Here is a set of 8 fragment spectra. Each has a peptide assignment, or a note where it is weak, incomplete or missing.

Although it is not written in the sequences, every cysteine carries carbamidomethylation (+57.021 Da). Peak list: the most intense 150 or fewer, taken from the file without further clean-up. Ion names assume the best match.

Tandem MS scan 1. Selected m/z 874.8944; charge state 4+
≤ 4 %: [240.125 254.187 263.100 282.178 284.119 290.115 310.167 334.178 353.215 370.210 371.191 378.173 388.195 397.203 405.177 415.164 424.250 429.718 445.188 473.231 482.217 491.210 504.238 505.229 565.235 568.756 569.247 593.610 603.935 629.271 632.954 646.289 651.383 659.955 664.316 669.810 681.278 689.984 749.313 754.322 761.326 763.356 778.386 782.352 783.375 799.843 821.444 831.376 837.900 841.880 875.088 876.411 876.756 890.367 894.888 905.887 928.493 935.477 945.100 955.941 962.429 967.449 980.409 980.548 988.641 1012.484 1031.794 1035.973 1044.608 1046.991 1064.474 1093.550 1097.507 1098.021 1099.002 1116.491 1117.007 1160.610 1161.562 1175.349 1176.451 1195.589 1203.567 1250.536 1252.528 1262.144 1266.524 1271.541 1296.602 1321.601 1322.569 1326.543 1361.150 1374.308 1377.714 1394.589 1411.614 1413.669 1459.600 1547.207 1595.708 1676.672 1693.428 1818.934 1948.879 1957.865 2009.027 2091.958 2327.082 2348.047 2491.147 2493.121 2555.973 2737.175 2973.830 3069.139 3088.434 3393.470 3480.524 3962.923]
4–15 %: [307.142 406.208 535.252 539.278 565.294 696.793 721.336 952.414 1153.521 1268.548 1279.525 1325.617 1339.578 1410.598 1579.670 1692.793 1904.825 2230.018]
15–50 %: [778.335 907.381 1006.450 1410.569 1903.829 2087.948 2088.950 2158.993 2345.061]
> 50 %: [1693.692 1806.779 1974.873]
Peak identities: nothing assigned
Proposed peptides: no peptide assigned

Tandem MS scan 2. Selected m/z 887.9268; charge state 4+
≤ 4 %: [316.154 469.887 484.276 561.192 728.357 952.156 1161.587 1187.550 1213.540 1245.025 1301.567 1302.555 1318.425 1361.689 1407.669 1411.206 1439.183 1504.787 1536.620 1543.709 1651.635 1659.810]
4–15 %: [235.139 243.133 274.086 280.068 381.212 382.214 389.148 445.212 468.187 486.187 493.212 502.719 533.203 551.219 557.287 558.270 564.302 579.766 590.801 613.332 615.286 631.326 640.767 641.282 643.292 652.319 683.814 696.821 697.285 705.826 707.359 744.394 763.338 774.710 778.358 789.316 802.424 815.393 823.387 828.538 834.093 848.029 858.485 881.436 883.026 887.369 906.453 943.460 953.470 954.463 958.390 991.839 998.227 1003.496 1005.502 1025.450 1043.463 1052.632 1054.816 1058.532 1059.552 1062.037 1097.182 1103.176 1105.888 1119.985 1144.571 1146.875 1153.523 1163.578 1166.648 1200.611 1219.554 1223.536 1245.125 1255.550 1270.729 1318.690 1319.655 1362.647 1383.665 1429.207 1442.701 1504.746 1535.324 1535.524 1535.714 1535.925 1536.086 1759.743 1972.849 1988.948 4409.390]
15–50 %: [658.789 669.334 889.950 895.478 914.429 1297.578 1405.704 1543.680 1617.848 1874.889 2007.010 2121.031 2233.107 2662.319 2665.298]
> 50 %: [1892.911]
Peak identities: 557.287 -> y4 | 895.478 -> y7 | 631.326 -> y10++ | 1318.690 -> y11 | 1405.704 -> y12 | 1504.746 -> y13 | 1617.848 -> y14 | 1892.911 -> y16 | 1003.496 -> y17++ | 669.334 -> y17+++ | 2121.031 -> y18 | 1411.206 -> y25++ | 243.133 -> b2 | 914.429 -> b9 | 1043.463 -> b10 | 1543.680 -> b15 | 1874.889 -> y16-H2O | 1988.948 -> y17-NH3 | 1025.450 -> b10-H2O | 1297.578 -> b13-H2O | 705.826 -> b14-H2O++ | 763.338 -> b15-H2O++ | 389.148 -> internal-LN[Deamidated]C
Proposed peptides: {"IESSSSHVSEGQSLDLN[Deamidated]CLVSGQTHPQISWHK": "moderate", "IESSSSHVSEGQSLDLNCLVSGQTHPQISWHK picked at isotope +1": "very low"}
The 1 Da shift has two readings: isotope or deamidation.

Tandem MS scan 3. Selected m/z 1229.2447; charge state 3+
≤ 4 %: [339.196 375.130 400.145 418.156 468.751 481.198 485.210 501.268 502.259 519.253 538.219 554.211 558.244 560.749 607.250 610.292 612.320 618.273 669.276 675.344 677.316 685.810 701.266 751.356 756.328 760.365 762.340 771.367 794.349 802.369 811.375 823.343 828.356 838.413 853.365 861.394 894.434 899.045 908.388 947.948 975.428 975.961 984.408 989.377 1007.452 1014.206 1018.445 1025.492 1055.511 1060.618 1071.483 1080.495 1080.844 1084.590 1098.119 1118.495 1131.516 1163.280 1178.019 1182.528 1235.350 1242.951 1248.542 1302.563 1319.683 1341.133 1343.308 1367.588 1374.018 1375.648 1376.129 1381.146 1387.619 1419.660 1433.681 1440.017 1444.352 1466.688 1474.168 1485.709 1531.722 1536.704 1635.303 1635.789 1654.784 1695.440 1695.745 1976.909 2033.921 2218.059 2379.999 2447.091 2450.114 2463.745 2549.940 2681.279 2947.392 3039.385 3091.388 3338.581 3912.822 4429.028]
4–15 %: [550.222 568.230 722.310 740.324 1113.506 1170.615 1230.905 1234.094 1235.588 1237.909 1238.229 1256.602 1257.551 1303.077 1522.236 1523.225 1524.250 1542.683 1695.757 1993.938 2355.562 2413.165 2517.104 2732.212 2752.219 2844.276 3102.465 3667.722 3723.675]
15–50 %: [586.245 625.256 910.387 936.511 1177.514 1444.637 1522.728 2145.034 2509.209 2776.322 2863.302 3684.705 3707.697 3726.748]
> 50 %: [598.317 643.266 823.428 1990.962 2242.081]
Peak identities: 501.268 -> y4 | 598.317 -> y5 | 823.428 -> y7 | 936.511 -> y8 | 1170.615 -> y10 | 1990.962 -> y18 | 2145.034 -> y20 | 2242.081 -> y21 | 2509.209 -> y24 | 2776.322 -> y27 | 1522.236 -> y30++ | 418.156 -> b5 | 586.245 -> b7 | 643.266 -> b8 | 740.324 -> b9 | 853.365 -> b10 | 910.387 -> b11 | 1007.452 -> b12 | 1177.514 -> b14 | 1387.619 -> b16 | 1444.637 -> b17 | 1695.757 -> b20 | 1976.909 -> b23 | 2033.921 -> b24 | 2863.302 -> b31 | 1654.784 -> y34-NH3++ | 400.145 -> b5-H2O | 568.230 -> b7-H2O | 625.256 -> b8-H2O | 722.310 -> b9-H2O | 2732.212 -> b30-H2O | 1522.728 -> y30++ isotope | 1523.225 -> y30++ 2nd isotope
Proposed peptides: {"TGDSGPAGPP[Oxidation]GPP[Oxidation]GPP[Oxidation]GPPGPPSGGYDFSFLPQPPQEK": "very low"}

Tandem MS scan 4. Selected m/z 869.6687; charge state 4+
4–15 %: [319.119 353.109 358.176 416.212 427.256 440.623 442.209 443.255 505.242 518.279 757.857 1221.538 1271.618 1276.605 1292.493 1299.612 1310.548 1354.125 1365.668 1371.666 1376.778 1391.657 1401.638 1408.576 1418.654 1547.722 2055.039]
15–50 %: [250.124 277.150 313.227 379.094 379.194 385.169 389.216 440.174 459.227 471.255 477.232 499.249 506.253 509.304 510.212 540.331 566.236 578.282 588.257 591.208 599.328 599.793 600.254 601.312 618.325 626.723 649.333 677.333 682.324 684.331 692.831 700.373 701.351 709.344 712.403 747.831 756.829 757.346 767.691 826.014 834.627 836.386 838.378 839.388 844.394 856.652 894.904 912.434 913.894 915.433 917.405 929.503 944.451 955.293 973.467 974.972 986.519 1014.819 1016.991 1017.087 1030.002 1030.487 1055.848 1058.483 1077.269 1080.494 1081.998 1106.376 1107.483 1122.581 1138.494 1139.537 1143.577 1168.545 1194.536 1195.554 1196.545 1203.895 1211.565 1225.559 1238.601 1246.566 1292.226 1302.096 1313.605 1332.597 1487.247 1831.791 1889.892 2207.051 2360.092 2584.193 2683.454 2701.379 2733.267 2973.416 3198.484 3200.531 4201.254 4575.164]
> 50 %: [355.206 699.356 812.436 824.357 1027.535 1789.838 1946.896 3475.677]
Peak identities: 355.206 -> y3 | 699.356 -> y6 | 812.436 -> y7 | 1027.535 -> y9 | 1271.618 -> y11 | 1418.654 -> y12 | 1014.819 -> y28+++ | 3200.531 -> y30 | 505.242 -> b5 | 618.325 -> b6 | 1225.559 -> b12 | 682.324 -> y6-NH3 | 1401.638 -> y12-NH3 | 757.857 -> y13-NH3++
Proposed peptides: {"FQSAAIGALQEASEAYLVGLFEDTNLCAIHAK with a calcium ion in place of two protons (+37.947 Da) (unlocalised)": "low"}

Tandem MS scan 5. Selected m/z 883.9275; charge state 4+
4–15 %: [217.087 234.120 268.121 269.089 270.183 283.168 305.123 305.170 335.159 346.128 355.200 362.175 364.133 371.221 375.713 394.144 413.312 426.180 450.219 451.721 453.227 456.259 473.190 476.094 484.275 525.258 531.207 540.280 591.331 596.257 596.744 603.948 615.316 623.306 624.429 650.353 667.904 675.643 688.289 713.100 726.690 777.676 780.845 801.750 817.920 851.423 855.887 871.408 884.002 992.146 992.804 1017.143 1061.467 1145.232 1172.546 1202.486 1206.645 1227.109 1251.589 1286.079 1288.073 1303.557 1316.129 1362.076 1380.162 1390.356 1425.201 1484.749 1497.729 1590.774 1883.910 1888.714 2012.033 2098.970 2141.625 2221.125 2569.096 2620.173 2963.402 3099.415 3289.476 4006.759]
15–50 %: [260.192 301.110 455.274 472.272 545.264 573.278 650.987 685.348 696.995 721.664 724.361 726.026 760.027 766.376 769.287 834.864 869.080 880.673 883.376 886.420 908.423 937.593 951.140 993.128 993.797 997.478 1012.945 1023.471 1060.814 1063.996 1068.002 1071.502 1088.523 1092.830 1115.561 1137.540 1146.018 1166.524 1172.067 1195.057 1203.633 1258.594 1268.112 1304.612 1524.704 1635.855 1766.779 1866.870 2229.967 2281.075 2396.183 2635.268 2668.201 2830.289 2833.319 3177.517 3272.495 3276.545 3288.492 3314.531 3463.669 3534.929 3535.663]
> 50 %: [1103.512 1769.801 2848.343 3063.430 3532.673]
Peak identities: 260.192 -> y2 | 472.272 -> y4 | 305.170 -> y5++ | 724.361 -> y6 | 997.478 -> y8 | 1258.594 -> y10 | 453.227 -> y11+++ | 1012.945 -> y17++ | 675.643 -> y17+++ | 2848.343 -> y25 | 992.804 -> y27+++ | 3063.430 -> y28 | 685.348 -> b7 | 1088.523 -> b21++ | 726.026 -> b21+++ | 1195.057 -> b23++ | 591.331 -> y5-H2O | 2830.289 -> y25-H2O | 3288.492 -> y30-H2O | 1316.129 -> b25-H2O++ | 3532.673 -> precursor | 3289.476 -> y30-H2O isotope
Proposed peptides: {"LLQDSGAPDGTLNIIHGQHDAVNFICDHPDIK and a sodium ion in place of a proton (+21.982 Da), position not fixed by the fragments": "low"}

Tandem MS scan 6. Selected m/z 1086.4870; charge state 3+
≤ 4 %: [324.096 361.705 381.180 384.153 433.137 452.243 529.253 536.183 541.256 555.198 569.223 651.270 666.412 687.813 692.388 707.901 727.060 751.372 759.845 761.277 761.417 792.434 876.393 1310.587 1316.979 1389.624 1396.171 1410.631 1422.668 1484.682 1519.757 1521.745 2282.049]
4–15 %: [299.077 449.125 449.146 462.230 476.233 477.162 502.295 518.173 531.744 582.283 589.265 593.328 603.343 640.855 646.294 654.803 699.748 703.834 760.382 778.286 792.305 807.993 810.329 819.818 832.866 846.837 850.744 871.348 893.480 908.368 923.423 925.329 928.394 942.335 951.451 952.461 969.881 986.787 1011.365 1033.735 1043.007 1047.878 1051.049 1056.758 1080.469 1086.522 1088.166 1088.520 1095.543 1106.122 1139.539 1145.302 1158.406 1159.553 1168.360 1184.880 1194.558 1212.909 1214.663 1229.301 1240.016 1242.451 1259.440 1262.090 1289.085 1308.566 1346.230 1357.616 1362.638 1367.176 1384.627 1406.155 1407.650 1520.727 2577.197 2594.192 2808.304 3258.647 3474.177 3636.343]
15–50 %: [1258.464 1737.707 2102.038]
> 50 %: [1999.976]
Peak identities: 502.295 -> y4 | 603.343 -> y5 | 951.451 -> y8 | 476.233 -> y8++ | 1308.566 -> y11 | 654.803 -> y11++ | 1407.650 -> y12 | 1520.727 -> y13 | 1999.976 -> y18 | 2594.192 -> y23 | 449.146 -> b4 | 536.183 -> b5 | 778.286 -> b7 | 1258.464 -> b11 | 1737.707 -> b16 | 531.744 -> y9-NH3++ | 1389.624 -> y12-H2O | 2577.197 -> y23-NH3 | 1289.085 -> y23-NH3++ | 518.173 -> b5-H2O | 1011.365 -> b9-NH3 | 1080.469 -> precursor-H2O+++ | 593.328 -> internal-PGPEVI
Proposed peptides: {"DAMMSQNYSETPGPEVIVN[Deamidated]NQCSTTNLQK": "low", "DAMMSQNYSETPGPEVIVNN[Deamidated]QCSTTNLQK": "very low", "DAMMSQNYSETPGPEVIVNNQ[Deamidated]CSTTNLQK": "very low"}
The peaks do not settle the modification site.

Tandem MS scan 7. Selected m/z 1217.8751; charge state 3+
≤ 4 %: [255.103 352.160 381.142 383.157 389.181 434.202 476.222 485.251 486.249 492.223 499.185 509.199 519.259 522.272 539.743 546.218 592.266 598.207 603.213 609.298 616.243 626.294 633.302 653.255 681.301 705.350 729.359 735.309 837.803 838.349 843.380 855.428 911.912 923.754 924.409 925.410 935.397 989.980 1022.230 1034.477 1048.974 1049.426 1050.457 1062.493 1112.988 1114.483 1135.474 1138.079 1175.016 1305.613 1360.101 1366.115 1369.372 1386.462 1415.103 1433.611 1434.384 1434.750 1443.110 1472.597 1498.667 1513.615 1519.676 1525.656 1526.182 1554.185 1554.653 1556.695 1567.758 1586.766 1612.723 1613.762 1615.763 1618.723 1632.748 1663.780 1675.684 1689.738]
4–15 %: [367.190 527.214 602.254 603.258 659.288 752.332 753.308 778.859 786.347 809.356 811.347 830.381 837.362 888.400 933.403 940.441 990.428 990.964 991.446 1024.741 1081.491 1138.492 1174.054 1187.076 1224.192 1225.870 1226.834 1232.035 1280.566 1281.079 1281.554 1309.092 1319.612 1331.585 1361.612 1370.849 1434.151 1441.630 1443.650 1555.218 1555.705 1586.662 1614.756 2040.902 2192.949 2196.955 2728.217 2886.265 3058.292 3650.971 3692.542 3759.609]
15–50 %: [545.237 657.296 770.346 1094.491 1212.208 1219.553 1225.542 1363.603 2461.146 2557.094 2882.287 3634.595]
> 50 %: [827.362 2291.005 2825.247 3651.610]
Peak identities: 485.251 -> y3 | 657.296 -> y5 | 786.347 -> y6 | 933.403 -> y7 | 990.428 -> y8 | 1472.597 -> y12 | 1586.662 -> y14 | 837.362 -> y15++ | 1048.974 -> y20++ | 2291.005 -> y22 | 2728.217 -> y27 | 2825.247 -> y28 | 2882.287 -> y29 | 1441.630 -> y29++ | 1525.656 -> y31++ | 1554.185 -> y32++ | 545.237 -> b6 | 602.254 -> b7 | 770.346 -> b9 | 827.362 -> b10 | 924.409 -> b11 | 1094.491 -> b13 | 1361.612 -> b16 | 1555.705 -> b18 | 1612.723 -> b19 | 527.214 -> b6-H2O | 681.301 -> b8-H2O | 752.332 -> b9-H2O | 753.308 -> b9-NH3 | 809.356 -> b10-H2O | 1212.208 -> precursor-NH3+++ | 3651.610 -> precursor | 519.259 -> internal-PP[Oxidation]GPPG | 1556.695 -> b18 isotope
Proposed peptides: {"GSQGSQGPAGPP[Oxidation]GPP[Oxidation]GPPGPP[Oxidation]GVSGGGYDFGFEGDFYR": "very low", "GSQGSQGPAGPP[Oxidation]GPP[Oxidation]GPP[Oxidation]GPPGVSGGGYDFGFEGDFYR": "very low"}
The peaks do not settle the modification site.

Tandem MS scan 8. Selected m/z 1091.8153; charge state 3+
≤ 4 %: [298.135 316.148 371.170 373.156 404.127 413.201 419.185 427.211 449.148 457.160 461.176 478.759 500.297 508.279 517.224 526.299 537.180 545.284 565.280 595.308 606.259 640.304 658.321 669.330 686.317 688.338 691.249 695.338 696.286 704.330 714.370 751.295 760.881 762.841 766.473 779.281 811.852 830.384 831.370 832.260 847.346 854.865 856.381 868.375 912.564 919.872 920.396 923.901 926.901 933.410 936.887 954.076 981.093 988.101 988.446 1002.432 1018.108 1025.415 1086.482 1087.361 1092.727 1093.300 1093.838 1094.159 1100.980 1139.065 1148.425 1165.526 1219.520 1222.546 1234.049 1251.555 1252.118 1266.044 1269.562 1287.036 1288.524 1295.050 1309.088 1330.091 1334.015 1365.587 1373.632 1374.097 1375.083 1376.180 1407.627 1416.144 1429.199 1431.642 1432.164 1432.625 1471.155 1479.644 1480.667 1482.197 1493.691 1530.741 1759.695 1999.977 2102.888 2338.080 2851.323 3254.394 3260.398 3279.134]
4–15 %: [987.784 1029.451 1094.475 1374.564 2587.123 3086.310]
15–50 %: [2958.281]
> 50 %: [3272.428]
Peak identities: 419.185 -> y3 | 695.338 -> y5 | 854.865 -> y14++ | 1100.980 -> y18++ | 1222.546 -> y20++ | 1266.044 -> y21++ | 1374.564 -> y23++ | 2958.281 -> y25 | 1479.644 -> y25++ | 316.148 -> b3 | 413.201 -> b4 | 686.317 -> b6 | 830.384 -> b8 | 1094.475 -> y9-H2O | 1365.587 -> y23-H2O++ | 1471.155 -> y25-NH3++ | 298.135 -> b3-H2O | 508.279 -> b5-H2O | 658.321 -> a6
Proposed peptides: {"VSEPICGSN[Deamidated]QVTYEGECHLCSGILYEDR": "very low", "VSEPICGSNQVTYEGECHLCSGILYEDR picked at isotope +1": "very low", "VSEPICGSNQ[Deamidated]VTYEGECHLCSGILYEDR": "very low"}

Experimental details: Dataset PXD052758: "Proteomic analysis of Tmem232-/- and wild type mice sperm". Derived from Mus musculus. Protein cleavage by trypsin. MS used: timsTOF Pro. Fragment m/z values are singly charged equivalents where a charge could be assigned, and as recorded otherwise.